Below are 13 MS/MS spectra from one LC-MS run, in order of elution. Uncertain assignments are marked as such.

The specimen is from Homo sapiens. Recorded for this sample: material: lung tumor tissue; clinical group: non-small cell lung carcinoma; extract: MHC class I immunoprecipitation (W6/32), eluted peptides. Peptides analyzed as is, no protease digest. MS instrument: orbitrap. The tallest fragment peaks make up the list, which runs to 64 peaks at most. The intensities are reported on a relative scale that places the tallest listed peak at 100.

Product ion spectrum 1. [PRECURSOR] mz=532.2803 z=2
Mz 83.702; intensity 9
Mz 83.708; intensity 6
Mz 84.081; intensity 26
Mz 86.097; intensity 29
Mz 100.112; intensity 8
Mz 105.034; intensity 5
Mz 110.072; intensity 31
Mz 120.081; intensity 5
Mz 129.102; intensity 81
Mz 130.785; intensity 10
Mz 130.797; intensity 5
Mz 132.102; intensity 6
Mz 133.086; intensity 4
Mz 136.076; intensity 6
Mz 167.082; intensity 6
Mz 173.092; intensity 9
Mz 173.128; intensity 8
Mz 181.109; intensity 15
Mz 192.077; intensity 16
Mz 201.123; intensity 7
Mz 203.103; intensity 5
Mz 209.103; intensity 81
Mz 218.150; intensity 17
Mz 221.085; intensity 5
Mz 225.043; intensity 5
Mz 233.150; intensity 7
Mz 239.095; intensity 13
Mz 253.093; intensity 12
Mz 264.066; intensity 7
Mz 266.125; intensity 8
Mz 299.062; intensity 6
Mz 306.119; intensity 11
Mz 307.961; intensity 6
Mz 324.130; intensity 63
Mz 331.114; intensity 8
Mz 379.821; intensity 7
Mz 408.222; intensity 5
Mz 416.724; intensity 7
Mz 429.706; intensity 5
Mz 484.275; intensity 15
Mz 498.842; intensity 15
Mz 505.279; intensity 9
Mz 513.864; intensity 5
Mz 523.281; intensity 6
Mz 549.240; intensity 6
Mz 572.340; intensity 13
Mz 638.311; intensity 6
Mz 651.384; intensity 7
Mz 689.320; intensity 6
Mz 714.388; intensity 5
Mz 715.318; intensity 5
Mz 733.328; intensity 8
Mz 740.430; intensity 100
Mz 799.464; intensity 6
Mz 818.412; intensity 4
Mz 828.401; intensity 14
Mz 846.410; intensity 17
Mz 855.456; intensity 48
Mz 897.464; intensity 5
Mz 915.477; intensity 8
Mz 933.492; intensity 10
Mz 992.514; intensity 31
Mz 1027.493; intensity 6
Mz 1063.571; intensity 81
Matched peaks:
ion	m/z
y_2	218.150
y_6	572.340
y_8	740.430
y_9	855.456
y_10	992.514
b_2	209.103
b_3	324.130
b_6	549.240
b_8	733.328
b_9	846.410
y_2-17	201.123
b_3-18	306.119
b_8-18	715.318
b_9-18	828.401
a_2	181.109
a_9	818.412
int HD	253.093
Imm-K-17	84.081
Imm-L/I	86.097
Imm-H	110.072
Top hit: AHDPAGPSLKA (near certain, 99%)
PTMs: none | Order taken from the database: P4-A5, P7-S8, K10-A11

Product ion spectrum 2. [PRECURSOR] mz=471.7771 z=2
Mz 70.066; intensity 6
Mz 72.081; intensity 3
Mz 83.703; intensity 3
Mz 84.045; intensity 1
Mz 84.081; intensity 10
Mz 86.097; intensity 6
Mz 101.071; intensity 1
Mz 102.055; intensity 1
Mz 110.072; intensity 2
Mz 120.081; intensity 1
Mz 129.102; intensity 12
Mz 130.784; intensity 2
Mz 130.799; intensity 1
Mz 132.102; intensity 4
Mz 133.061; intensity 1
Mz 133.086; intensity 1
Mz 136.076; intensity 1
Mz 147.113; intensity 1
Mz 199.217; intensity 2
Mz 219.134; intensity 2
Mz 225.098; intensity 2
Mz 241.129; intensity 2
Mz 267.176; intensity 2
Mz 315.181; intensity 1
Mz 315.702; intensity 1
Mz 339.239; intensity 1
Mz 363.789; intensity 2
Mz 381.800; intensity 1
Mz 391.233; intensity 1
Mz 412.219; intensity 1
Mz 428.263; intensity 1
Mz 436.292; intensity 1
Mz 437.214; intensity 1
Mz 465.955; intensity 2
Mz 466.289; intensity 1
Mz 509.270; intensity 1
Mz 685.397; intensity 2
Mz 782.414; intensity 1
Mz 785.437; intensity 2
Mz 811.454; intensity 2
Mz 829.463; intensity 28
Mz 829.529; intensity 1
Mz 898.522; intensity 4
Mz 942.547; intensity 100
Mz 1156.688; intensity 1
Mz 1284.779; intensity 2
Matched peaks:
ion	m/z
y_1	132.102
y_7	685.397
b_8	811.454
b_2-17	241.129
parent	942.547
Imm-P	70.066
Imm-L/I	86.097
Top hit: TRATAGPRL (very likely, 90%)
PTMs: none | Order taken from the database: T1-R2, A3-R8

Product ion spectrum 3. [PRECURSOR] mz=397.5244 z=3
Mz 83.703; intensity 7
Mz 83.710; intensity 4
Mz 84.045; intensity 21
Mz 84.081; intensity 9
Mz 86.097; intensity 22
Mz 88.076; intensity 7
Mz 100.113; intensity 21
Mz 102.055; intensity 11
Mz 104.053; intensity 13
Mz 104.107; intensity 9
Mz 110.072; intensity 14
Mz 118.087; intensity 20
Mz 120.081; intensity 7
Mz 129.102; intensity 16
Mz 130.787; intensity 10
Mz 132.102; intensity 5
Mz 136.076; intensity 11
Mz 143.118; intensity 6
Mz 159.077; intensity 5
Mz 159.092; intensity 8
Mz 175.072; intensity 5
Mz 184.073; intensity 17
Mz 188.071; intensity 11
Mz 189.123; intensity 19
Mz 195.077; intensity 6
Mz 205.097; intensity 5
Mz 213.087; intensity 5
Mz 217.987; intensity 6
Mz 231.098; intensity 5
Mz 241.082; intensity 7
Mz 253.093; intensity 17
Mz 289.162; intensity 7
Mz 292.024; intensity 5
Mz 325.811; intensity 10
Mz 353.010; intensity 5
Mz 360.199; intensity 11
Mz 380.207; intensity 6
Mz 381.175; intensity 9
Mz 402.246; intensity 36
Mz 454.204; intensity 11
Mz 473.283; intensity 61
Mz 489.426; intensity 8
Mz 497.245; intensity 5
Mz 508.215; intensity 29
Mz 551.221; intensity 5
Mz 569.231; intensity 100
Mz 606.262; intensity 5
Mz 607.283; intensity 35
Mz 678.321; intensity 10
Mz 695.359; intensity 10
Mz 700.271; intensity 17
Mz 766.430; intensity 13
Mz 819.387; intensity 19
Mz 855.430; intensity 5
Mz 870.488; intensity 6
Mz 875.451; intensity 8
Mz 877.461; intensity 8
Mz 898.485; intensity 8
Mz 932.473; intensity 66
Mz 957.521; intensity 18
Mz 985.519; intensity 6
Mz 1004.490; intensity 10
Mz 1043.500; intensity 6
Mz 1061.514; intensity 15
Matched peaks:
ion	m/z
y_1	132.102
y_3	402.246
y_4	473.283
y_7	875.451
y_8	932.473
y_9	1061.514
y_9-18	1043.500
b_2-18	241.082
b_4-18	454.204
b_5-18	569.231
b_6-18	700.271
a_1	102.055
a_2	231.098
Imm-E-18	84.045
Imm-L/I	86.097
Imm-M	104.053
Top hit: EEGRDMANRI (near certain, 99%)
PTMs: none | Order taken from the database: R4-M6, N8-R9

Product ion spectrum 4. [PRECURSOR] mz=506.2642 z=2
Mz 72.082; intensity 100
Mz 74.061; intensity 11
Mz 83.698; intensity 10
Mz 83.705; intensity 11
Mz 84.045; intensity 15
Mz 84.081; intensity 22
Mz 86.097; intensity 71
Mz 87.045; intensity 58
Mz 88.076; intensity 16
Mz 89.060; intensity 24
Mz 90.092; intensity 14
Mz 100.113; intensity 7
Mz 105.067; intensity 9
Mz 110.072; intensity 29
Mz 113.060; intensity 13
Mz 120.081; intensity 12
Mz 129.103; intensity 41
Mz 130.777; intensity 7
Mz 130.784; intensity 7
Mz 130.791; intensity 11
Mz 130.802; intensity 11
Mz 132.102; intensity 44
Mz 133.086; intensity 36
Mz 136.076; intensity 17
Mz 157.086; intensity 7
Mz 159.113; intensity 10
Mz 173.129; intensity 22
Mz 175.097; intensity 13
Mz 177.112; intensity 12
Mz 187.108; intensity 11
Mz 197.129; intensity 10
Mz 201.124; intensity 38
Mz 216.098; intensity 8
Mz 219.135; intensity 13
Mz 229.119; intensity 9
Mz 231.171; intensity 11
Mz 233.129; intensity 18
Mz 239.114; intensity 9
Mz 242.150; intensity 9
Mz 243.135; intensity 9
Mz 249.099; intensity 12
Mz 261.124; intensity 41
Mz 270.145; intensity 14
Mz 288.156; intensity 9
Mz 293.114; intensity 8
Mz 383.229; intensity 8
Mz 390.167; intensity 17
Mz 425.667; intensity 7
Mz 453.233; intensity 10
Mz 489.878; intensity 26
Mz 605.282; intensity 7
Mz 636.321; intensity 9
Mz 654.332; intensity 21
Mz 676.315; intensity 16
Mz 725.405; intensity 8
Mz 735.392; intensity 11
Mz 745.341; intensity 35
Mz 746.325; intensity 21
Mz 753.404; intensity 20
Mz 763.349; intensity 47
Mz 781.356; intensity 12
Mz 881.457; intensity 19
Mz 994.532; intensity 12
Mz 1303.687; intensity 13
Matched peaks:
ion	m/z
y_1	132.102
y_2	231.171
b_7	781.356
b_2-17	249.099
b_5-18	605.282
b_6-18	676.315
b_7-18	763.349
Imm-V	72.082
Imm-T	74.061
Imm-Q-17	84.045
Imm-L/I	86.097
Imm-H	110.072
Top hit: QHQQTASVL (very likely, 90%)
PTMs: none | Order taken from the database: Q1-S7

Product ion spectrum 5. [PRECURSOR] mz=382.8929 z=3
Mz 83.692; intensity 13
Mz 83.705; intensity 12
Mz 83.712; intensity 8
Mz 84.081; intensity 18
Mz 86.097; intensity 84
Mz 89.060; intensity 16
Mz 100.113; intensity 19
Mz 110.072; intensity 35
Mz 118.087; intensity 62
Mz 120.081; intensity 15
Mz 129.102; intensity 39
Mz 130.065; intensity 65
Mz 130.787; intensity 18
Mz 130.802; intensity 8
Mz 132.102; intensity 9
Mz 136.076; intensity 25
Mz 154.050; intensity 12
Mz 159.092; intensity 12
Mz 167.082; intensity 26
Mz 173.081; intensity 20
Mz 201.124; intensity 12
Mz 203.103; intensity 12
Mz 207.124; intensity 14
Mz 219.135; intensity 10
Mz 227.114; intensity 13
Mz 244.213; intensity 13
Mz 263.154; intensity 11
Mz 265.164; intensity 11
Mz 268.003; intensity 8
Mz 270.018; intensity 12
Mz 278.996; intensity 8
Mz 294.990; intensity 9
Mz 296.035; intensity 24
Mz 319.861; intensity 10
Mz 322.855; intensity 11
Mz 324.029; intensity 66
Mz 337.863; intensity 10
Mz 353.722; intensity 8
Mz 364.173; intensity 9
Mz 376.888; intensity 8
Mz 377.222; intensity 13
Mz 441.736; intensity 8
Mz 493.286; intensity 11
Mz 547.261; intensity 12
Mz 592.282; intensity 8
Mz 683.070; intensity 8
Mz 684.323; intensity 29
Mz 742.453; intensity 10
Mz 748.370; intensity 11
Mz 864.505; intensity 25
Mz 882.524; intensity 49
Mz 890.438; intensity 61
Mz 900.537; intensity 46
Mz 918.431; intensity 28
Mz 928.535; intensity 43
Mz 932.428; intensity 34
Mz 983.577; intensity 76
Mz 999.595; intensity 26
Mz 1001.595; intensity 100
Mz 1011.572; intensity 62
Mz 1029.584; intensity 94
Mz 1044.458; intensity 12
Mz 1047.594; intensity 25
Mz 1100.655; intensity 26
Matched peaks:
ion	m/z
y_1	118.087
y_2	219.135
b_6	742.453
b_7	928.535
b_8	1029.584
y_2-18	201.124
y_8-18	999.595
b_8-18	1011.572
a_7	900.537
a_8	1001.595
parent-18^3	376.888
parent-17^3	377.222
Imm-K-17	84.081
Imm-W	159.092
Top hit: ERVKKTWTV (very likely, 90%)
PTMs: none | Order taken from the database: E1-T6

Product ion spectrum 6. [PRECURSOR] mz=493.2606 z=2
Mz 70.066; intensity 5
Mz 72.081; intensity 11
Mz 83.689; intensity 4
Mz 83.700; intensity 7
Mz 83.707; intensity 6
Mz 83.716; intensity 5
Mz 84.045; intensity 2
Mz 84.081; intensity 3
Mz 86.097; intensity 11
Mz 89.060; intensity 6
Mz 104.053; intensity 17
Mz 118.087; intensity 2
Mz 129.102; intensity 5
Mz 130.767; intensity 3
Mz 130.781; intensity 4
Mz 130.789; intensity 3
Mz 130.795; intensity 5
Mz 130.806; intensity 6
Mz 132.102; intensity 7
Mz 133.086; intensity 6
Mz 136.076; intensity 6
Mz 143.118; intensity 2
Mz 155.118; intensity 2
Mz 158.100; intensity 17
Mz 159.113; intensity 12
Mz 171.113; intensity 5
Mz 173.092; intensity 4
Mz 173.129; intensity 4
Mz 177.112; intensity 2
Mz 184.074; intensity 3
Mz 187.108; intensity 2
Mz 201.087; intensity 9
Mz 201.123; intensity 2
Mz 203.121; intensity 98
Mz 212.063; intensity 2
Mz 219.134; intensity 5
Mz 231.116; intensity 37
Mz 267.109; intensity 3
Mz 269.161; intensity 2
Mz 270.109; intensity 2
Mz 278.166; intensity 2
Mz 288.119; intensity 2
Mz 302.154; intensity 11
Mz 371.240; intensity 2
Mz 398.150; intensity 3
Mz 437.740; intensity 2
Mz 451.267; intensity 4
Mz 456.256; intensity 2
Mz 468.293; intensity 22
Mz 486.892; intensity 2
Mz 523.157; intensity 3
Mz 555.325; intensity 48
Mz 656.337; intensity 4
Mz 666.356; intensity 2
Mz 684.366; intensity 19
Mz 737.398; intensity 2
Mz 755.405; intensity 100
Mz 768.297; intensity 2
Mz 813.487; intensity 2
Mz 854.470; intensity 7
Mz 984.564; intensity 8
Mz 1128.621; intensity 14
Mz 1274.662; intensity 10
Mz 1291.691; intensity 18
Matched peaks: no ion series assigned
Top hit: unknown

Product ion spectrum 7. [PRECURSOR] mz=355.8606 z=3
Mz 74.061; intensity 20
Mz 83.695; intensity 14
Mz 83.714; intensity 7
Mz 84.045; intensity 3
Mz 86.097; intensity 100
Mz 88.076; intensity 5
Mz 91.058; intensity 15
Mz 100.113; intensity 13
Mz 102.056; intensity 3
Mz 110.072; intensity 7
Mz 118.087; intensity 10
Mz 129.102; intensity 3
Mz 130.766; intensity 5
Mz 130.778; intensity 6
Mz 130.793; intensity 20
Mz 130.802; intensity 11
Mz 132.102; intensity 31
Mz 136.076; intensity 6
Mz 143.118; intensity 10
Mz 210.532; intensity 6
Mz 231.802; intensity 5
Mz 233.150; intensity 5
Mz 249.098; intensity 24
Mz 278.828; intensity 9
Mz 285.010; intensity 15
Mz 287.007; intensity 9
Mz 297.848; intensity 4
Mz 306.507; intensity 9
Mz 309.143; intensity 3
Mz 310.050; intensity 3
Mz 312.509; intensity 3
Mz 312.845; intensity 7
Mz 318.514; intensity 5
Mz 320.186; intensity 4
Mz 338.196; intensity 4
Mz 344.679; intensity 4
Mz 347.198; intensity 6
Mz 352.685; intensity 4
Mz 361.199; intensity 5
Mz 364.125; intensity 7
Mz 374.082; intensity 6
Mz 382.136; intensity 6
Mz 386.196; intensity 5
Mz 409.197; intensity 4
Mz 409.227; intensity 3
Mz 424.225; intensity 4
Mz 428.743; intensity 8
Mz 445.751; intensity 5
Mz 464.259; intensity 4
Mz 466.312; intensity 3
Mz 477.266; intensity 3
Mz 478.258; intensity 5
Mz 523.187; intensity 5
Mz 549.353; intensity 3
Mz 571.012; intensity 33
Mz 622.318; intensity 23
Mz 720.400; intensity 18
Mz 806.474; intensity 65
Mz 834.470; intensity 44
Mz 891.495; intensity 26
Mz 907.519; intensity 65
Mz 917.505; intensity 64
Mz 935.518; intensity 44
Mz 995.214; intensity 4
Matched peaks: no ion series assigned
Top hit: no confident match

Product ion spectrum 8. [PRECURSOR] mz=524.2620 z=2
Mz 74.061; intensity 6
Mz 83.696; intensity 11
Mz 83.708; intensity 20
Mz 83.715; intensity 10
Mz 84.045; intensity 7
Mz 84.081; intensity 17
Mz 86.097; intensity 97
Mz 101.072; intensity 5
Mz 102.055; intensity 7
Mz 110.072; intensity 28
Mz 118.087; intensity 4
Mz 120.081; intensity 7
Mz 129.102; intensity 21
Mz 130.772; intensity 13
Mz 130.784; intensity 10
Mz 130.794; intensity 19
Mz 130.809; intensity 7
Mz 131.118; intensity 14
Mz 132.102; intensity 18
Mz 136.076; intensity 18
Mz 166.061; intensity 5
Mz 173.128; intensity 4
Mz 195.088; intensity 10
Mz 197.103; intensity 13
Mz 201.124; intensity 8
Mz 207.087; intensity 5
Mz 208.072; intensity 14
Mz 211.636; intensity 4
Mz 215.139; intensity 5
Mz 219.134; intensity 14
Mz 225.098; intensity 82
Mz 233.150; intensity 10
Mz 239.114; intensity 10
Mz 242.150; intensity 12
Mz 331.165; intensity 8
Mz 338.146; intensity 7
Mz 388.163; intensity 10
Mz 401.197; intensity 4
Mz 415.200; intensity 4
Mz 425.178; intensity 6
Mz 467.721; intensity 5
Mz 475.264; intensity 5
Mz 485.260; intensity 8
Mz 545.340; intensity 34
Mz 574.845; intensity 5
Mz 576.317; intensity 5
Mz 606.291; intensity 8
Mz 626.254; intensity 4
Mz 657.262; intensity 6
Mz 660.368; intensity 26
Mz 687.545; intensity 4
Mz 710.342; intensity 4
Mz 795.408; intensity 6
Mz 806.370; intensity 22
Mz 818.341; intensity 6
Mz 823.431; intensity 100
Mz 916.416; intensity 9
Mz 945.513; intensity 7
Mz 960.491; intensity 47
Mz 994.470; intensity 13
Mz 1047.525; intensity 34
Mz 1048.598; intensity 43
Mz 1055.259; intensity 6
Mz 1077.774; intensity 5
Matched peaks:
ion	m/z
y_1	132.102
y_2	219.134
y_5	545.340
y_6	660.368
y_7	823.431
y_8	960.491
b_2	225.098
b_3	388.163
b_7^2	415.200
y_2-18	201.124
b_2-18	207.087
a_2	197.103
parent	1047.525
Imm-L/I	86.097
Imm-H	110.072
Imm-Y	136.076
Top hit: SHYDGIRSL (very likely, 90%)
PTMs: none | Order taken from the database: G5-R7

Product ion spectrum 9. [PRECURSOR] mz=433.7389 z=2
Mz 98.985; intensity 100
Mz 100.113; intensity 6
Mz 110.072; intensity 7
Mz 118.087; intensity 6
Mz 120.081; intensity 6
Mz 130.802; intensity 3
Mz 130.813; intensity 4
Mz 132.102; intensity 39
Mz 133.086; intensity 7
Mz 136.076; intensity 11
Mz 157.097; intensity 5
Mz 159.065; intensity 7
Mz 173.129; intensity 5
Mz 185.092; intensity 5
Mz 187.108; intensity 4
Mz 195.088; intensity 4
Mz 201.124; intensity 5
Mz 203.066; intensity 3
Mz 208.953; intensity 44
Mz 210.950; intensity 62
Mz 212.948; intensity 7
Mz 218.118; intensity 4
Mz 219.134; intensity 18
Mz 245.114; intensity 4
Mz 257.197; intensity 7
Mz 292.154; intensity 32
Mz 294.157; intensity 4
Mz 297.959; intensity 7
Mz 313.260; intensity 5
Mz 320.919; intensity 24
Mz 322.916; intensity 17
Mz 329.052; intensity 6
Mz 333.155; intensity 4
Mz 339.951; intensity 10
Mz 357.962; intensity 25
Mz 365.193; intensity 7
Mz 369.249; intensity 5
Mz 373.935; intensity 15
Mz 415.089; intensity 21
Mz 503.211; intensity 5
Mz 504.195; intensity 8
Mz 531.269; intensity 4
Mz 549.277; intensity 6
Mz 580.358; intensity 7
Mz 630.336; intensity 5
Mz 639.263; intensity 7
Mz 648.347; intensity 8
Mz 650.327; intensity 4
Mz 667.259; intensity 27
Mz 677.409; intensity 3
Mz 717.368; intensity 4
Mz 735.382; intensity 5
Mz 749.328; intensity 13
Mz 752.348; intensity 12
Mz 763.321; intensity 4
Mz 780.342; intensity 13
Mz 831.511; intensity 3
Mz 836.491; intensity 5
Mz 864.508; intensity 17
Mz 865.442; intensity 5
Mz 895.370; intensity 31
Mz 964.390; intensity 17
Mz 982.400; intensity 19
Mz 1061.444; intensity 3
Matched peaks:
ion	m/z
y_1	132.102
y_2	219.134
b_2	195.088
b_3	294.157
b_4	365.193
b_6	549.277
b_7	648.347
b_8	735.382
y_2-18	201.124
b_6-18	531.269
b_7-18	630.336
b_8-18	717.368
Imm-H	110.072
Top hit: GHVAPSVSL (very likely, 90%)
PTMs: none | Order taken from the database: G1-H2, P5-S6
Probably co-isolated: NHHDYIDSPSL, charge 3, m/z 433.20; its peaks: b_4 504.195, b_5 667.259, b_6 780.342, b_7 895.370, b_8 982.400

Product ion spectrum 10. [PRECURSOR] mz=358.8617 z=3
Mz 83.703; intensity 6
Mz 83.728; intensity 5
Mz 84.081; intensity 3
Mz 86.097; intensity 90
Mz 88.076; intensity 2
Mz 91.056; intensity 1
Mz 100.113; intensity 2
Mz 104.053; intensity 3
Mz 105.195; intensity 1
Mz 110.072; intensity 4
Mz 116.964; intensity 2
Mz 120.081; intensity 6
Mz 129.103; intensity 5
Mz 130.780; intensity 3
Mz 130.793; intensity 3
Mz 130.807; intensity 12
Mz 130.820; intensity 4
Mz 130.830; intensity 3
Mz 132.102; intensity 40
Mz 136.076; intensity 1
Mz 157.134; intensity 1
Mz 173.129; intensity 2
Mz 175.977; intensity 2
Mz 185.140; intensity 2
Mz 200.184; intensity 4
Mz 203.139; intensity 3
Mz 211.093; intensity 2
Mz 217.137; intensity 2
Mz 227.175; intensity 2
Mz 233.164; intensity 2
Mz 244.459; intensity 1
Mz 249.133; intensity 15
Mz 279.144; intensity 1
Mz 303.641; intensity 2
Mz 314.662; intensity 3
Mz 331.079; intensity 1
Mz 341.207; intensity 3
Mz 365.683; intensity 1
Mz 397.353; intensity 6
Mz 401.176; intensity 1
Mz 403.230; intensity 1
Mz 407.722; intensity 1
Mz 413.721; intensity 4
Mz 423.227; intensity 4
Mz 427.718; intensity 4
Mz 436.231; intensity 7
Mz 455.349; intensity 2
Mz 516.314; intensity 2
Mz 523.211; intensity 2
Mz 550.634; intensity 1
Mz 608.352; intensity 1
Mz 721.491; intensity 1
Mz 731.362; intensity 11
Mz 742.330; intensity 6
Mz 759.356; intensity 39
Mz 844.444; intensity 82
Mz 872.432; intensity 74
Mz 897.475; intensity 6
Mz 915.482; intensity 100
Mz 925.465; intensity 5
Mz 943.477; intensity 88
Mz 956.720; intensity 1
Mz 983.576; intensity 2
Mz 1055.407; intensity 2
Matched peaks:
ion	m/z
y_1	132.102
y_2	203.139
b_3	401.176
b_4^2	279.144
b_5^2	314.662
b_6	759.356
b_8	943.477
b_6-17	742.330
b_7-18^2	427.718
b_8-18	925.465
a_6	731.362
a_8	915.482
Imm-L/I	86.097
Imm-M	104.053
Top hit: ERDRAMLAL (near certain, 99%)
PTMs: none | Order taken from the database: E1-D3

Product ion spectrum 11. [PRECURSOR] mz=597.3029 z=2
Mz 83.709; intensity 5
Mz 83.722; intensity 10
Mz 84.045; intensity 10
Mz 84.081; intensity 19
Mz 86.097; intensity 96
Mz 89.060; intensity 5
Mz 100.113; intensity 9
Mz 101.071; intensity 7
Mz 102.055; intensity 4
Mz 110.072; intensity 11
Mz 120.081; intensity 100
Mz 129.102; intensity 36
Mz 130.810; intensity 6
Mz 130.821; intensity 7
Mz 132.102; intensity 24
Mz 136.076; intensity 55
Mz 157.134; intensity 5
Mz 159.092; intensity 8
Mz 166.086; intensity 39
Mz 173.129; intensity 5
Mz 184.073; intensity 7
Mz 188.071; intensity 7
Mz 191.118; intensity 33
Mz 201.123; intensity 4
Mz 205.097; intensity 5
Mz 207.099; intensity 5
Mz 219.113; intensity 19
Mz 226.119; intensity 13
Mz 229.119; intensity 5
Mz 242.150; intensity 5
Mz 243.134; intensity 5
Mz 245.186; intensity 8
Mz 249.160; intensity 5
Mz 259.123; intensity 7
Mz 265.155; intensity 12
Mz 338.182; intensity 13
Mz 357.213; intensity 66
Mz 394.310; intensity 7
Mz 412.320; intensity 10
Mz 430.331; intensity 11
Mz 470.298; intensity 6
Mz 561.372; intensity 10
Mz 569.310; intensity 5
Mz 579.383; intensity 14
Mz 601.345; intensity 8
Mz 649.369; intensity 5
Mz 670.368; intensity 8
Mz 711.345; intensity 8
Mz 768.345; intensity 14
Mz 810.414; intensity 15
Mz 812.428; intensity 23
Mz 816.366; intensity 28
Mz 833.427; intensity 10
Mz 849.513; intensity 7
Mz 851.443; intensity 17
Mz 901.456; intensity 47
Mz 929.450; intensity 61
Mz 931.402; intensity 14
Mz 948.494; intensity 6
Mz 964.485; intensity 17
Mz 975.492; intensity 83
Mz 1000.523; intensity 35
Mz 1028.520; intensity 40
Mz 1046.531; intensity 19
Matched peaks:
ion	m/z
y_1	166.086
y_2	265.155
y_5	649.369
y_6	812.428
y_7	975.492
y_8	1046.531
b_2	219.113
b_6	816.366
b_7	929.450
b_8	1028.520
a_2	191.118
a_7	901.456
a_8	1000.523
int DL-28	201.123
int DL	229.119
Imm-L/I	86.097
Imm-F	120.081
Imm-Y	136.076
Top hit: FAYYRDLVF (near certain, 99%)
PTMs: none | Order taken from the database: R5-D6

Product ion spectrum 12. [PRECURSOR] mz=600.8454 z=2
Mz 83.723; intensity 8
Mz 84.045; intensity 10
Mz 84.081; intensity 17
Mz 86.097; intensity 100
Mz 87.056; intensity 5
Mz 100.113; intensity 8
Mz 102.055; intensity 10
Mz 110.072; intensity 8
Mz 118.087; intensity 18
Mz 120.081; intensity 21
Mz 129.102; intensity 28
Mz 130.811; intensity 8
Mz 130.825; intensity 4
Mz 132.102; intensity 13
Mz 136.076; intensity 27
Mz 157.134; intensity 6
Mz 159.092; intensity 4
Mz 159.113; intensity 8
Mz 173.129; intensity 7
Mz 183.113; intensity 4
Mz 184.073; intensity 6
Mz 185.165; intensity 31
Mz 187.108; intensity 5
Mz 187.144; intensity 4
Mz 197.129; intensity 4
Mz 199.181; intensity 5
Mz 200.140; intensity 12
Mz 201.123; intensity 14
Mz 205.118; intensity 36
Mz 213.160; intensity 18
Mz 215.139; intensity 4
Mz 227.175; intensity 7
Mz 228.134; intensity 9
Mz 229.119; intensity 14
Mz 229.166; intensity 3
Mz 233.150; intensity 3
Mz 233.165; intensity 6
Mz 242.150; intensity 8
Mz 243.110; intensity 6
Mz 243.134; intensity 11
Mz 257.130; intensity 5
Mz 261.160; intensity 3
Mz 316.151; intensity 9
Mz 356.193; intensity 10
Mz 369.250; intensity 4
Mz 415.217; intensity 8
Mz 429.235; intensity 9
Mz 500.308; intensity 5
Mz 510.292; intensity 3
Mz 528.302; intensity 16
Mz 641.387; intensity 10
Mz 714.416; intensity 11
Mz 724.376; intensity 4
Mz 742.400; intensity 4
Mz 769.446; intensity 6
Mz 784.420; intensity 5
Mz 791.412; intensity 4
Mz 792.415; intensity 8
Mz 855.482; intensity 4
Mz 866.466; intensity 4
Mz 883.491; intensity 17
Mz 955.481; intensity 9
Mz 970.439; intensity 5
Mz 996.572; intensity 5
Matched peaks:
ion	m/z
y_1	118.087
y_2	205.118
b_2	213.160
b_4	415.217
b_5	528.302
b_6	641.387
b_7	769.446
b_8	883.491
b_9	996.572
y_2-18	187.108
b_5-18	510.292
b_8-17	866.466
a_2	185.165
a_5	500.308
int LS-28	173.129
int LS-18	183.113
int II-28	199.181
int NL-28	200.140
int LS	201.123
int II	227.175
int NL	228.134
int DI	229.119
int IQ	242.150
int QN	243.110
int LSD	316.151
int IQN	356.193
int LSDI	429.235
Imm-Q-17	84.045
Imm-L/I	86.097
Imm-N	87.056
Top hit: VLSDIIQNLSV (near certain, 99%)
PTMs: none | Order taken from the database: V1-L2, S3-D4

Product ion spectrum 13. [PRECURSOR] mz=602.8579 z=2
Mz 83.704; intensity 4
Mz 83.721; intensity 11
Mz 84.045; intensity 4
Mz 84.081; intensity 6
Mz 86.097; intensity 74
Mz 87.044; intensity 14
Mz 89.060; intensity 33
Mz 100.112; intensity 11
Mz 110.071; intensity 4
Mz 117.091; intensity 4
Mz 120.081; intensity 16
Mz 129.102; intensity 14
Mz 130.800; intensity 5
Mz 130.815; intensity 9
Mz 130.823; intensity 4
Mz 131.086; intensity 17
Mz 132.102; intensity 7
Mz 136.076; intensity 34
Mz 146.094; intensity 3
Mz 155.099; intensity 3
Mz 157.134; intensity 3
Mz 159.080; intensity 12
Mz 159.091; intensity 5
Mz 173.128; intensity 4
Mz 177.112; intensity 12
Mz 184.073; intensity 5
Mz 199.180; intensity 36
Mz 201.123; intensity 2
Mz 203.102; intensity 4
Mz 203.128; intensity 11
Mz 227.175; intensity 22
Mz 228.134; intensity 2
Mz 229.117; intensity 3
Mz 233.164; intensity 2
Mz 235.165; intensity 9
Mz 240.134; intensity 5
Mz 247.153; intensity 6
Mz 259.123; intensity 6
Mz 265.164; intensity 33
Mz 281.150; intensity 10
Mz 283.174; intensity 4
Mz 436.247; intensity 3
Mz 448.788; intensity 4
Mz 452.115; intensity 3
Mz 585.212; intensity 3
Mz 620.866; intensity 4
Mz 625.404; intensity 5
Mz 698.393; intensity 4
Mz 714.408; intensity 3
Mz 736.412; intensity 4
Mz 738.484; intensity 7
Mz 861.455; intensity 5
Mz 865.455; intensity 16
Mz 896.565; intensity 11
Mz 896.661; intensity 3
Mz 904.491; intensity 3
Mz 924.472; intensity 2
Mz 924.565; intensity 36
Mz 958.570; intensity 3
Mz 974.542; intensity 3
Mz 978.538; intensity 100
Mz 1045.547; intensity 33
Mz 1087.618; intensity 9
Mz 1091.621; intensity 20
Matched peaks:
ion	m/z
y_2	281.150
y_5	736.412
y_6	865.455
y_7	978.538
y_8	1091.621
b_2	227.175
b_5	625.404
b_6	738.484
b_7	924.565
b_8	1087.618
a_2	199.180
a_7	896.565
Imm-E-18	84.045
Imm-L/I	86.097
Imm-Y	136.076
Imm-W	159.091
Top hit: ILLERLWYV (near certain, 99%)
PTMs: none | Order taken from the database: none